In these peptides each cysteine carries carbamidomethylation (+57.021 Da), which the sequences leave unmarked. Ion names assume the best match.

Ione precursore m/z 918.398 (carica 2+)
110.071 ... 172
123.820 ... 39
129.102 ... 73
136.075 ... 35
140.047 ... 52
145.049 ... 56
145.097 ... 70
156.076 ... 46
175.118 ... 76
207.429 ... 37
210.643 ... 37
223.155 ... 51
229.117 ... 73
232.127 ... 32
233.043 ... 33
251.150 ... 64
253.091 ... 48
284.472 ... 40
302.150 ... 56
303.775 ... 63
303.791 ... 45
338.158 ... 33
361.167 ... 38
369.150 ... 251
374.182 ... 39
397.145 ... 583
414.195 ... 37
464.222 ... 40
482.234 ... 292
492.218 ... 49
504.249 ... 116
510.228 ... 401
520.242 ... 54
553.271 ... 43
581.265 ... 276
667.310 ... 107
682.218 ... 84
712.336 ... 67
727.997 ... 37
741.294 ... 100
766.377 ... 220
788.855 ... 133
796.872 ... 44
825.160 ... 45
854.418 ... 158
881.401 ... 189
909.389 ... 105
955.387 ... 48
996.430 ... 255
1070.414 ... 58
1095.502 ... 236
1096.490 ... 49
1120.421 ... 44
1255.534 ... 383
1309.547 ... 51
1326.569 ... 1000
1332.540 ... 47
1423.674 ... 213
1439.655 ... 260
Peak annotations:
immonium H	110.07
immonium Y	136.08
y1	175.12
int HI-CO	223.16
int HI	251.15
int DH	253.09
a4	369.15
b4	397.15
a5	482.23
b5-H2O	492.22
y5	504.25
b5	510.23
a6	553.27
b6	581.27
y6	667.31
b7	741.29
y7	766.38
y14++	788.86
y8	881.40
parent-H2O++	909.39
b9	955.39
y9	996.43
b10	1070.41
y10	1095.50
y11	1255.53
y12-NH3	1309.55
y12	1326.57
b12	1332.54
y13	1439.66
Proposed peptide: SGDHIACVDDVYGGTNR
Estimated confidence: very strong
Elemental formula: C74H114N24O29S
Share of listed intensity explained: 77%
Cleavages seen: 11 of 16
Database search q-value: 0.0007
Protein: cystathionine gamma-lyase (LOC116290948, A0A6P8HG42)
Measured neutral mass: 1834.781 Da
Stretches of unproven order: S1-D3, G13-N16

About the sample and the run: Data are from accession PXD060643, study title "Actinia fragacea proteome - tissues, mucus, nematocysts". The sample comes from Actinia fragacea. The sample: extract: SDT buffer protein extract, trypsin digest. For digestion, trypsin was used. Run on Q Exactive HF, fragmented with HCD.